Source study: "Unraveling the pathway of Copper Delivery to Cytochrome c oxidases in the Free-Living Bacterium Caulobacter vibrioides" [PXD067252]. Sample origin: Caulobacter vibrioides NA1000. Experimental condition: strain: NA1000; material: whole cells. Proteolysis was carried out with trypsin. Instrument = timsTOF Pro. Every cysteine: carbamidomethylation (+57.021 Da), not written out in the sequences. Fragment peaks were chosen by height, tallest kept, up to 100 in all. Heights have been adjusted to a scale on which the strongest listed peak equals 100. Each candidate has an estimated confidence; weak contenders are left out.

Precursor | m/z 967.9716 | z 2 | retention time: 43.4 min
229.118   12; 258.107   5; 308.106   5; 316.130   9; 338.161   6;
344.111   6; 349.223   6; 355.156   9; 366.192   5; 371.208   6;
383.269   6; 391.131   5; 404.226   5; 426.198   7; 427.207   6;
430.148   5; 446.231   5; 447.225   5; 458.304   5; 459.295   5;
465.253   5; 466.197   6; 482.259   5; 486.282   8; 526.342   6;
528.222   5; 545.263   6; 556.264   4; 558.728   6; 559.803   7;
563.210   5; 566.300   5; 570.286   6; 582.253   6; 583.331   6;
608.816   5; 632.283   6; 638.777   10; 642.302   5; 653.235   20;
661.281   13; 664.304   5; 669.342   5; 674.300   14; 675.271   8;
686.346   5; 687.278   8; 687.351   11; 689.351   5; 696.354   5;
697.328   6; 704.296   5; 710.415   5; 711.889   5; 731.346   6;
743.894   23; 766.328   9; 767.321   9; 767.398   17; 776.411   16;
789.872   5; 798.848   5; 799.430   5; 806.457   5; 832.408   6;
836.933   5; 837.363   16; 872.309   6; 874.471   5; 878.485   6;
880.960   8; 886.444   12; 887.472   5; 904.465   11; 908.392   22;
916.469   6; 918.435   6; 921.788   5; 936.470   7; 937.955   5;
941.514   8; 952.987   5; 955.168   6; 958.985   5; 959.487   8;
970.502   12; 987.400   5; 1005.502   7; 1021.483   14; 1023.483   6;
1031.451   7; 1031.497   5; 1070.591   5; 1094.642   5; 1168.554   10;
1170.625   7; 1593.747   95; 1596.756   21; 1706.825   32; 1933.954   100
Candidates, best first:
1) VEIPQEAFIAALKM[+15.9949]DED (99%)
Chemical formula: C85H135N19O30S; Calculated mass: 1933.9343 Da; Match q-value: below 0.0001; Protein match: Elongation factor 4 (lepA, B8H2Z7); Protein positions: 586-602; Taxon: Caulobacter vibrioides
Matched peaks:
b2 229.12
PQEA internal 426.20
PQEAFI internal 686.35
b6 696.35
y6 766.33
b7 767.40
b15^2 836.93
y7 837.36
y16-CH4SO^2 886.44
y8 908.39
y16^2 918.44
y9 1021.48
y10 1168.55
y14 1593.75
y15 1706.83